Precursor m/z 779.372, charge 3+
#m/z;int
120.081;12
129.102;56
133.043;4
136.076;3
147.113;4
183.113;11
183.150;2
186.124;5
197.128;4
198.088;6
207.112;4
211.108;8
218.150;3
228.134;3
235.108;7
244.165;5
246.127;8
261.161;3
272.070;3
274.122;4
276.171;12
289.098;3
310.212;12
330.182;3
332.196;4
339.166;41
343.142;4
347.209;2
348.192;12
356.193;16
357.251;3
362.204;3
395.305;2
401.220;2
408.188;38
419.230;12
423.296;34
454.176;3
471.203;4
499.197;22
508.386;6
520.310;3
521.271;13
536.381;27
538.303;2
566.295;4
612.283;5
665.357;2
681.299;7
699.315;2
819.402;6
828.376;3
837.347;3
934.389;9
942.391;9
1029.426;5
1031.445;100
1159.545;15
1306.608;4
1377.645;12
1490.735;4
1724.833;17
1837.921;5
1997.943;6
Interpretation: [-17.0265]-QVQC[+57.0215]ISFIAFKPPGC[+57.0215]EESGKA
Reliability: very strong
Mods: cyclisation to pyroglutamate on the N-terminus, carbamidomethylation on C4 and carbamidomethylation on C15 | Formula: C103H158N26O32S2 | Monoisotopic mass: 2335.0977 Da | Explained intensity: 59% | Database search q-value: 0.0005 | Neutral mass: 2335.094 Da
Assigned peaks: Imm-F at 120.08, Imm-C(cam) at 133.04, a2 at 183.11, int(GK) at 186.12, int(SF-CO) at 207.11, b2 at 211.11, y2 at 218.15, int(VQ) at 228.13, int(SF) at 235.11, y5++ at 246.13, int(FI) at 261.16, int(C[+57.0215]I) at 274.12, int(FK) at 276.17, int(QC[+57.0215]) at 289.10, int(ISF-H2O) at 330.18, int(FIA) at 332.20, b3 at 339.17, int(AFK) at 347.21, int(ISF) at 348.19, y4 at 362.20, int(SFIA) at 419.23, a4 at 471.20, b4 at 499.20, b5 at 612.28, b6-H2O at 681.30, b6 at 699.32, y15++ at 819.40, b7-H2O at 828.38, y8 at 837.35, y9 at 934.39, y10 at 1031.45, y11 at 1159.55, y12 at 1306.61, y13 at 1377.65, y14 at 1490.74, y16 at 1724.83, y17 at 1837.92, y18 at 1997.94

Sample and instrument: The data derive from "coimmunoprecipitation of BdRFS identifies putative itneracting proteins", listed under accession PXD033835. The sample under study is from Brachypodium distachyon. Recorded for this sample: material: leaf; health: healthy; extract: co-immunoprecipitation eluate, in-gel trypsin digest. The protein sample was treated with trypsin for digestion. MS used: Q Exactive HF. Fragments with a clear isotope pattern were recalculated as singly charged ions.